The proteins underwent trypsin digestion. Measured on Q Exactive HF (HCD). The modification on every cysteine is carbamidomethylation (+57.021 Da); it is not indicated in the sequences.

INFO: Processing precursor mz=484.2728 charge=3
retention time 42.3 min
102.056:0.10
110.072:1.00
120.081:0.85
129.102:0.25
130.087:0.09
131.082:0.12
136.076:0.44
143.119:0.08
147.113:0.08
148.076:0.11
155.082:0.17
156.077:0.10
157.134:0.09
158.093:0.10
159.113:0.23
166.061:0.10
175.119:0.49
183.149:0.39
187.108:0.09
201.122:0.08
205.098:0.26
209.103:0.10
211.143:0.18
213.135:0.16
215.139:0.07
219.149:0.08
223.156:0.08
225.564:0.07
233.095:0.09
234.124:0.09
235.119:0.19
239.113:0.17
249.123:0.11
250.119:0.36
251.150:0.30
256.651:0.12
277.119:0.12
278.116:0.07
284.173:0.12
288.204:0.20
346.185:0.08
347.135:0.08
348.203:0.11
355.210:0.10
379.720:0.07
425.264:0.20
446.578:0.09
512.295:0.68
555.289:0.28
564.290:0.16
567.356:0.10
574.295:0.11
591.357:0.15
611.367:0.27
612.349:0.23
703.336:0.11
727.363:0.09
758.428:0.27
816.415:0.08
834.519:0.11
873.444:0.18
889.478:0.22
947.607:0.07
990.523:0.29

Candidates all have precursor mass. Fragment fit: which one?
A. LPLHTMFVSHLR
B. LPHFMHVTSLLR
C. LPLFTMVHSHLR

Choose A, LPLHTMFVSHLR. Per candidate, the matched b and y ions number 13 for A, 4 for B and 8 for C.

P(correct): 0.99
Annotated peaks:
175.119	y1 +R
288.204	y2 +L
425.264	y3 +H
213.135	y3++
512.295	y4 +S
256.651	y4++
611.367	y5 +V
758.428	y6 +F
379.720	y6++
889.478	y7 +M
990.523	y8 +T
564.290	y9++ +H
446.578	y11+++ +PL
211.143	b2 +LP
158.093	y1-NH3
555.289	y9-H2O++
183.149	a2
159.113	internal VS-CO
187.108	internal VS
223.156	internal LH-CO
233.095	internal TM
239.113	internal HT
251.150	internal LH
348.203	internal PLH
727.363	internal PLHTMF
110.072	imm(H)
120.081	imm(F)